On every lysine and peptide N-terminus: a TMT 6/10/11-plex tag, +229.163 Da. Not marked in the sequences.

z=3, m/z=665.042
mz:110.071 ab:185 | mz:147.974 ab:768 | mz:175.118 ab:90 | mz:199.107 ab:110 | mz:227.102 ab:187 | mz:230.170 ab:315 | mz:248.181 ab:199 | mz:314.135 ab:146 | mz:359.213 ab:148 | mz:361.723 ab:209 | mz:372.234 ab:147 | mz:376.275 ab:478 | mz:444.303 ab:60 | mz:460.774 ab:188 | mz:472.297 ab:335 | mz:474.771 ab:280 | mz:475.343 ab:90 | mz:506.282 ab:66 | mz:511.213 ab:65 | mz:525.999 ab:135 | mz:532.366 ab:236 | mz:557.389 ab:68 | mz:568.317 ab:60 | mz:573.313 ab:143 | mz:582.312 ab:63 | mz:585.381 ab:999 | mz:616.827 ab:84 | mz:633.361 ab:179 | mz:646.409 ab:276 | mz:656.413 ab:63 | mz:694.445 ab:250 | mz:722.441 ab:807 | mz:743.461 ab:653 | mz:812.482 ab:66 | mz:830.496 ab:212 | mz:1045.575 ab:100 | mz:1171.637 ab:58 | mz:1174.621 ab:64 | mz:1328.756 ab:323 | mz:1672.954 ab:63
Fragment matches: y1 +K = 376.275, y2 +V = 475.343, y3 +G = 532.366, y4 +N = 646.409, y5 +P = 743.461, y5^2 = 372.234, y6 +S = 830.496, y8 +SQ = 1045.575, y9 +E = 1174.621, b1 +E = 359.213, b2 +I = 472.297, b3 +L = 585.381, b4 +H = 722.441, b4^2 = 361.723, b6^2 +PE = 474.771, b8^2 +SQ = 582.312, y6-H2O = 812.482, b8-H2O^2 = 573.313, b9-H2O^2 = 616.827, a2 = 444.303, a3 = 557.389, a4 = 694.445, internal-PE-CO = 199.107, internal-PE = 227.102, internal-PES = 314.135, H immonium = 110.071, intact tag = 230.170
Sequence: EILHPESQSPNGVK
Assignment confidence: near certain
Chemical formula: C82[13C]8H147N21[15N]2O27
Intensity explained: 75%
Backbone bonds with an ion: 12 of 13
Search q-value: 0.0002
Protein: Ribosomal RNA processing 1B (RRP1B, A0A8C0SGK7)
Precursor neutral mass: 1992.104 Da

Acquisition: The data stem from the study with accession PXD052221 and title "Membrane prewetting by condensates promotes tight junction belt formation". The material is from Canis lupus familiaris. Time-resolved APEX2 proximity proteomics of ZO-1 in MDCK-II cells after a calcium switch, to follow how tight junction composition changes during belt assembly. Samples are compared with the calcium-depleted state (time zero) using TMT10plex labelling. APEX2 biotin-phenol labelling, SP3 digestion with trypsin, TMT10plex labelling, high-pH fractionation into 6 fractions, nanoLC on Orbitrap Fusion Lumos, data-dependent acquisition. Sample conditions: strain: MDCK-II. Enzyme used for proteolysis: trypsin. Note that the instrument was Orbitrap Fusion Lumos.